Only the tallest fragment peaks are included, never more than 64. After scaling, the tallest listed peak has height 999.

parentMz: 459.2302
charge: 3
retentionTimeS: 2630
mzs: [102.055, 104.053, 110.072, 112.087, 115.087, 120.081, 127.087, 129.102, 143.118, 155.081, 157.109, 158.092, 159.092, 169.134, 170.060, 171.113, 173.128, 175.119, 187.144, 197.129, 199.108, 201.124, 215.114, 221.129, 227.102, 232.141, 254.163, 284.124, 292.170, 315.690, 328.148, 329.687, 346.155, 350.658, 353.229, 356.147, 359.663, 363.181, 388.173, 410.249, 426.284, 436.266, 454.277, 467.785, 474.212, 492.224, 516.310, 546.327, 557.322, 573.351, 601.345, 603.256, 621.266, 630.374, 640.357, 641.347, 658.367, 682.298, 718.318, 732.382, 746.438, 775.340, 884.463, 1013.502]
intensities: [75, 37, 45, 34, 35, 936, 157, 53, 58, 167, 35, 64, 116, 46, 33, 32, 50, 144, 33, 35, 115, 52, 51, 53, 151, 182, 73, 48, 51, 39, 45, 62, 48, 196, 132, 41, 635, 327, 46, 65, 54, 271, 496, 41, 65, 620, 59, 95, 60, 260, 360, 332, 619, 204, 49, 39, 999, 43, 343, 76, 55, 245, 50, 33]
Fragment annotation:
175.119	y1 +R
232.141	y2 +G
363.181	y3 +M
492.224	y4 +E
621.266	y5 +E
718.318	y6 +P
359.663	y6(2+)
775.340	y7 +G
388.173	y7(2+)
254.163	b2 +RP
353.229	b3 +V
454.277	b4 +T
601.345	b5 +F
658.367	b6 +G
329.687	b6(2+)
884.463	b8 +PE
1013.502	b9 +E
157.109	y1-18
158.092	y1-17
215.114	y2-17
346.155	y3-17
474.212	y4-18
603.256	y5-18
350.658	y6-18(2+)
436.266	b4-18
292.170	b5-18(2+)
640.357	b6-18
426.284	a4
573.351	a5
630.374	a6
127.087	GP-28 internal
155.081	GP internal
169.134	PV-28 internal
173.128	VT-28 internal
197.129	PV internal
199.108	PE-28 internal
201.124	VT internal
227.102	PE internal
284.124	GPE internal
356.147	PEE internal
102.055	imm. E
104.053	imm. M
112.087	imm. R-17
120.081	imm. F
ID: RPVTFGPEEMGR (prob. 0.99)
Elemental formula: C59H94N18O18S | Mass error: -1.9 ppm | Precursor neutral mass: 1374.669 Da

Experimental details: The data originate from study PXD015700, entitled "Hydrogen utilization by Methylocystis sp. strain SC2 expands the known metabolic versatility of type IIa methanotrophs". Species: Methylocystis hydrogenophila. Conditions of this sample: strain: SC2; material: cells. Peptides were produced with trypsin as the protease. The data come from Q Exactive.